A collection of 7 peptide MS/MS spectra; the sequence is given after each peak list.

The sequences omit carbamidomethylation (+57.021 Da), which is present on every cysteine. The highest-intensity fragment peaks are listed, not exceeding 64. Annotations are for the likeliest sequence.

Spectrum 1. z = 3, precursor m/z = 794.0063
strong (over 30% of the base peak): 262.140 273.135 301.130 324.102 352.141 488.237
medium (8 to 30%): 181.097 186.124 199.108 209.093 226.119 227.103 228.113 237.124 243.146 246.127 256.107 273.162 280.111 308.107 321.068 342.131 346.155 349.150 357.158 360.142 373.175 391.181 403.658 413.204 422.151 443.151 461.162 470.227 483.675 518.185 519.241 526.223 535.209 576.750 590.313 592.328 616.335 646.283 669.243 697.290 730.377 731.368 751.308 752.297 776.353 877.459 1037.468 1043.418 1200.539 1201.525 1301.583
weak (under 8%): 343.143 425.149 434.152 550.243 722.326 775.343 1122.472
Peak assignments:
262.140: y2 +DK
391.181: y3 +E
488.237: y4 +P
616.335: y5 +K
730.377: y6 +N
877.459: y7 +F
1037.468: y8 +C
519.241: y8++
1200.539: y9 +Y
1301.583: y10 +T
301.130: b2 +HY
461.162: b3 +C
518.185: b4 +G
646.283: b5 +K
403.658: b6++ +C
483.675: b7++ +C
752.297: b11++
373.175: y3-H2O
470.227: y4-H2O
443.151: b3-H2O
273.135: a2
186.124: internal GK
199.108: internal PE-CO
209.093: internal PE-H2O
227.103: internal PE
243.146: internal NK
280.111: internal CF-CO
308.107: internal CF
321.068: internal CC
324.102: internal YC
342.131: internal PED
346.155: internal CGK
422.151: internal CFN
425.149: internal TYC
434.152: internal CCL
550.243: internal CFNK
Assignment: HYCGKCCLTYCFNKPEDK
Confidence: near certain, 99%
PTMs: only the fixed ones
Formula: C101H150N28O31S4
From protein: Ubiquitin-ribosomal protein eS31 fusion protein (RPS27A, P62979)

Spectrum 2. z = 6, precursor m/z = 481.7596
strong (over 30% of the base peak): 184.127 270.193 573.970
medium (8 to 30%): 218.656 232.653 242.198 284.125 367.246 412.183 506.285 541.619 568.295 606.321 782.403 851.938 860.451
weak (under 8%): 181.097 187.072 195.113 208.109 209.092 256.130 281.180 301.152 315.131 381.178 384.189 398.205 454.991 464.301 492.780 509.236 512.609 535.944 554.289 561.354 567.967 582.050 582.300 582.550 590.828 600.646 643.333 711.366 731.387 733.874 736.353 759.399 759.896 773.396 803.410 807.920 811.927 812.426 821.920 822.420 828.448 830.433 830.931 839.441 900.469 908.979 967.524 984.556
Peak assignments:
506.285: y4
984.556: y9
492.780: y9++
512.609: y15+++
811.927: y16++ +S
541.619: y16+++
860.451: y17++ +P
573.970: y17+++
908.979: y18++ +P
606.321: y18+++
270.193: b2 +RL
367.246: b3 +P
184.127: b3++
464.301: b4 +P
232.653: b4++
561.354: b5 +P
281.180: b5++
967.524: y9-NH3
590.828: y11-NH3++
731.387: y14-NH3++
759.399: y15-H2O++
759.896: y15-NH3++
803.410: y16-NH3++
851.938: y17-NH3++
900.469: y18-NH3++
242.198: a2
187.072: internal GE
195.113: internal PP
284.125: internal PGE
315.131: internal GEQ
381.178: internal PPGE
412.183: internal PGEQ
509.236: internal PPGEQ
812.426: y16++ 13C
Assignment: RLPPPPPGEQPPSGSGHGRPPGARPPHR
Confidence: very likely, 90%
PTMs: none
Formula: C126H197N45O34
From protein: Frizzled-8 (FZD8, Q9H461)

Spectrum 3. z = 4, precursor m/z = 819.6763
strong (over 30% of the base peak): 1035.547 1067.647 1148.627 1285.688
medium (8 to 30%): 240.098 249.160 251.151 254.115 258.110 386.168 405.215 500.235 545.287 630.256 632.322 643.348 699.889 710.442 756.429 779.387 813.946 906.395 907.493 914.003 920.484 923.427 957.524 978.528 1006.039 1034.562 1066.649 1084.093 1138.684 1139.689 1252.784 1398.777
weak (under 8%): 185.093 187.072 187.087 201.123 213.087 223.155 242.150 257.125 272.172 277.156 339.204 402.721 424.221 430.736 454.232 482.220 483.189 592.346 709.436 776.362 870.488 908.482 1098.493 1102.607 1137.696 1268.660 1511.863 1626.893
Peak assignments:
545.287: y4
632.322: y5 +S
779.387: y6 +F
907.493: y7 +K
978.528: y8 +A
1035.547: y9 +G
1148.627: y10 +L
1285.688: y11 +H
643.348: y11++
1398.777: y12 +I
699.889: y12++
1511.863: y13 +L
756.429: y13++
1626.893: y14 +D
813.946: y14++
870.488: y15++ +I
914.003: y16++ +S
957.524: y17++ +S
1006.039: y18++ +P
1034.562: y19++ +G
1084.093: y20++ +V
277.156: b2 +YI
405.215: b3 +Q
776.362: b6 +QEN
923.427: b7 +F
1268.660: y11-NH3
906.395: b7-NH3
249.160: a2
185.093: internal PS
201.123: internal SI
223.155: internal IH-CO
242.150: internal IQ
251.151: internal IH
257.125: internal QQ
500.235: internal PSSID
Assignment: YIQQENFWVGPSSIDLIHLGAKFSPCIR
Confidence: near certain, 99%
PTMs: only the fixed ones
Formula: C151H227N39O41S
From protein: Inactive rhomboid protein 2 (RHBDF2, Q6PJF5)
Likely interfering peptide: AGEQLAPFLPQLVPR, 2+, precursor 818.47. Ions: b3 258.110, y2 272.172, b4 386.168, y6 709.436, y9 1066.649

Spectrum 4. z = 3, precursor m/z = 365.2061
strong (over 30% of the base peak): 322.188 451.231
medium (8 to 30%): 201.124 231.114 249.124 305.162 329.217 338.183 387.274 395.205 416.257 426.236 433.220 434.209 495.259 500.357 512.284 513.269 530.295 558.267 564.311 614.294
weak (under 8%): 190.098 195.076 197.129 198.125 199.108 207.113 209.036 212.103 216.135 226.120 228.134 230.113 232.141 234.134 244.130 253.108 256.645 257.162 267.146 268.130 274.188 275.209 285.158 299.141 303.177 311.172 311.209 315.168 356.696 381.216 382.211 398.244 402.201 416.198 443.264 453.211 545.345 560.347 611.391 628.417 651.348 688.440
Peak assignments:
322.188: y2 +FR
451.231: y3 +E
226.120: y3++
564.311: y4 +I
651.348: y5 +S
216.135: b2 +KS
329.217: b3 +L
443.264: b4 +N
530.295: b5 +S
305.162: y2-NH3
433.220: y3-H2O
434.209: y3-NH3
198.125: b2-H2O
199.108: b2-NH3
311.209: b3-H2O
426.236: b4-NH3
512.284: b5-H2O
513.269: b5-NH3
256.645: b5-H2O++
201.124: internal SL
228.134: internal LN
315.168: internal SLN
402.201: internal SLNS
Assignment: KSLNSIEFR
Confidence: near certain, 99%
PTMs: none
Formula: C48H80N14O15
From protein: DNA-dependent protein kinase catalytic subunit (PRKDC, P78527)

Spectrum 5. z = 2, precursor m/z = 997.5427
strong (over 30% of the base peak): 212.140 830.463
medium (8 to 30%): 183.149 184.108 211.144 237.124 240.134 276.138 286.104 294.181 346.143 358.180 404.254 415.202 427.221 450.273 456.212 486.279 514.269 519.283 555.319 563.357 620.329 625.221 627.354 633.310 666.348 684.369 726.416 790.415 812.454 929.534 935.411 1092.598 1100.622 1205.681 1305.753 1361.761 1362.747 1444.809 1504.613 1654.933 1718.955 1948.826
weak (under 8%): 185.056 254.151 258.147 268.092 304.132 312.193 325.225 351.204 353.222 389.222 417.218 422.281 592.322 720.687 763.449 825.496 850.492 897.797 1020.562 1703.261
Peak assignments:
404.254: y3 +KEK
519.283: y4 +D
620.329: y5 +T
830.463: y7 +PL
929.534: y8 +V
1092.598: y9 +Y
1205.681: y10 +I
1361.761: y12 +GV
276.138: b2 +M(ox)K
486.279: b4 +PL
633.310: b5 +M(ox)
1718.955: b15
258.147: y2-H2O
812.454: y7-H2O
1444.809: y13-CH4SO
212.140: b2-CH4SO
422.281: b4-CH4SO
1100.622: b10-CH4SO
1654.933: b15-CH4SO
294.181: internal PLT-H2O
304.132: internal M(ox)GV
312.193: internal PLT
358.180: internal PLM(ox)
415.202: internal PLM(ox)G
417.218: internal LM(ox)GV
427.221: internal PLTD
514.269: internal PLM(ox)GV
555.319: internal PLTDK
627.354: internal PLM(ox)GVI
Assignment: M(ox)KPLM(ox)GVIYVPLTDKEK
Confidence: near certain, 99%
PTMs: oxidation on M1 and oxidation on M5
Formula: C90H152N20O26S2
From protein: Protein-L-isoaspartate(D-aspartate) O-methyltransferase (PCMT1, P22061)

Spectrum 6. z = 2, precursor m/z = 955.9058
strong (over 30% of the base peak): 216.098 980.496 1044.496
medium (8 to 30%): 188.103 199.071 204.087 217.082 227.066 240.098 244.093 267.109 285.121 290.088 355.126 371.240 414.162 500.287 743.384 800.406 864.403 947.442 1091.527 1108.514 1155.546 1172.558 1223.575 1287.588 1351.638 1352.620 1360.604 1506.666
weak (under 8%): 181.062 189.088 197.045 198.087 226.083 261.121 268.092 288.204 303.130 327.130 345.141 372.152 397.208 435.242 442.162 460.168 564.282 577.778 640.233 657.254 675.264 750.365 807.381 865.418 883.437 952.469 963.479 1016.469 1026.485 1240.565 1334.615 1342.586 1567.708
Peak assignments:
288.204: y2 +IR
435.242: y3 +M(ox)
564.282: y4 +E
750.365: y5 +W
807.381: y6 +G
864.403: y7 +G
216.098: b2 +NT
303.130: b3 +S
675.264: b6 +EQD
371.240: y3-CH4SO
500.287: y4-CH4SO
743.384: y6-CH4SO
800.406: y7-CH4SO
947.442: y8-CH4SO
1044.496: y9-CH4SO
1172.558: y10-CH4SO
1287.588: y11-CH4SO
198.087: b2-H2O
199.071: b2-NH3
285.121: b3-H2O
414.162: b4-H2O
657.254: b6-H2O
188.103: a2
327.130: internal SEQ-H2O
345.141: internal SEQ
372.152: internal QDQ
460.168: internal SEQD
Assignment: NTSEQDQPM(ox)GGWEM(ox)IR
Confidence: near certain, 99%
PTMs: oxidation on M9 and oxidation on M14
Formula: C77H119N23O30S2
From protein: Lamin-B1 (LMNB1, P20700)

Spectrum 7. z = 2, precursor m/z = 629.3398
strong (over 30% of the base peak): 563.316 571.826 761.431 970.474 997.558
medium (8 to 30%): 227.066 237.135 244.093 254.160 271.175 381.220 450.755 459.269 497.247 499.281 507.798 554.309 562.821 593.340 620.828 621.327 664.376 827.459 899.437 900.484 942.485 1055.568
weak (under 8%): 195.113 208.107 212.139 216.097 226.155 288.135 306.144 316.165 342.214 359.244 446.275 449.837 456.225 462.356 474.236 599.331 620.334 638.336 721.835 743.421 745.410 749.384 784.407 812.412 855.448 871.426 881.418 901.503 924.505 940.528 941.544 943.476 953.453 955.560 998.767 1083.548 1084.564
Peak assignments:
359.244: y3 +AIR
446.275: y4 +S
593.340: y5 +F
664.376: y6 +A
761.431: y7 +P
381.220: y7++
459.269: y8++ +R
507.798: y9++ +P
571.826: y10++ +Q
244.093: b2 +DQ
497.247: b4 +PR
812.412: b7 +PAF
899.437: b8 +S
970.474: b9 +A
1083.548: b10 +I
271.175: y2-NH3
342.214: y3-NH3
743.421: y7-H2O
450.755: y8-NH3++
997.558: y9-NH3
499.281: y9-NH3++
562.821: y10-H2O++
563.316: y10-NH3++
227.066: b2-NH3
881.418: b8-H2O
953.453: b9-NH3
216.097: a2
784.407: a7
942.485: a9
1055.568: a10
620.334: precursor-H2O++
620.828: precursor-NH3++
254.160: internal PR
288.135: internal AFS-H2O
306.144: internal AFS
316.165: internal PAF
474.236: internal PAFSA
621.327: precursor-NH3++ 13C
Assignment: DQPRPAFSAIR
Confidence: near certain, 99%
PTMs: none
Formula: C55H88N18O16
From protein: Complement C1q subcomponent subunit A (C1QA, P02745)

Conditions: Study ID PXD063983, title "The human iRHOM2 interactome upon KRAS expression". Origin (species): Homo sapiens. Enzymatic digestion was performed using trypsin. Mass spectrometer Q Exactive, fragmentation HCD.